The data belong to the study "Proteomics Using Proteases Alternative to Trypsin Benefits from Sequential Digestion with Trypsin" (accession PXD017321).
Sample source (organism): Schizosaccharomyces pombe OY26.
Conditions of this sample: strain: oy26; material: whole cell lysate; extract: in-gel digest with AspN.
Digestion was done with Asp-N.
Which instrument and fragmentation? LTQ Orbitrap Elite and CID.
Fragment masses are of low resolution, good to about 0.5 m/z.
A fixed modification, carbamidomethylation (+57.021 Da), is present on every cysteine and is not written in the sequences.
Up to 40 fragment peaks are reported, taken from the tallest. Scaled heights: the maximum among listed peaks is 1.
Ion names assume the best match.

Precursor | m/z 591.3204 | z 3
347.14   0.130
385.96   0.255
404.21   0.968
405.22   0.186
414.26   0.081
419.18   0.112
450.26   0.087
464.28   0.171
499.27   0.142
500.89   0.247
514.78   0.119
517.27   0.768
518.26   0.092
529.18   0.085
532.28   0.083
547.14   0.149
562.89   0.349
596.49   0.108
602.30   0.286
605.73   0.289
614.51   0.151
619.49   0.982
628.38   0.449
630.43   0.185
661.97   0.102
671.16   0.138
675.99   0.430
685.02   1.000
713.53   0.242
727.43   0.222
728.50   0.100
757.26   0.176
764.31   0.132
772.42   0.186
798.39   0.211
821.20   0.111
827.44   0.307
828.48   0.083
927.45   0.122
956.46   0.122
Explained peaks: y5 = 602.30, y7 = 772.42, y9++ = 532.28, b6 = 596.49, b8++ = 419.18, b9++ = 500.89, b10++ = 529.18, b14++ = 757.26, b15++ = 821.20
Peptide call: DRPGGLLQYGIPNMKL
Reliability: very likely, 90%
Other contenders: DVRGWLAEGGTLIGTAR, long shot, 5%
More than one peptide fits the precursor and some of the fragments.
Elemental formula: C79H130N22O22S
Calculated monoisotopic mass: 1770.9451 Da
Mass error: -3.2 ppm
Bonds covered: 8 of 15
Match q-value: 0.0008
Precursor neutral mass: 1770.939 Da